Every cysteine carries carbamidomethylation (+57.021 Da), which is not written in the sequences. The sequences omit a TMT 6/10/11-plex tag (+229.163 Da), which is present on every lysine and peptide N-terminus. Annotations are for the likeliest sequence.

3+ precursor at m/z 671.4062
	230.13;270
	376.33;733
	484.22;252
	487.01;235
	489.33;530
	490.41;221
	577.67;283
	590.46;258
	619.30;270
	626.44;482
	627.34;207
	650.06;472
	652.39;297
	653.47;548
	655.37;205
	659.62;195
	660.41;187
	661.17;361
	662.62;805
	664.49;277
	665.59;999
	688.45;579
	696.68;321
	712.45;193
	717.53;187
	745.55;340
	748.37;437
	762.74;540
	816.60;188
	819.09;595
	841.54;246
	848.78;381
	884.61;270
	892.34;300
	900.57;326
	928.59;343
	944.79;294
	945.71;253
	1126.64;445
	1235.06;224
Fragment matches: 376.33 is y1 +K, 489.33 is y2 +L, 626.44 is y3 +H, 841.54 is y5 +SQ, 662.62 is y9(2+), 712.45 is y10(2+) +V, 688.45 is b4, 762.74 is b11(2+), 819.09 is b12(2+) +L, 577.67 is b8-H2O(2+), 665.59 is parent-H2O(3+), 490.41 is y2 13C, 627.34 is y3 13C
Proposed peptides: {"VFLVPCLLSQHLK": "high, 99%"}
Mods: only the fixed ones; Theoretical neutral mass: 2011.2058 Da; Intensity explained: 44%; Cleavages seen: 6 of 12; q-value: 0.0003; Protein match: Toll-like receptor 2 (TLR2, O60603); Taxon: Homo sapiens; Neutral mass: 2011.197 Da; Order not shown by the fragments: V1-L3, P5-L8, S9-Q10

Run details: The sample analysed here came from Homo sapiens. Protease for the digest: trypsin. Instrument: Orbitrap Fusion, CID. Low-resolution MS/MS; allow 0.5 m/z on fragment masses.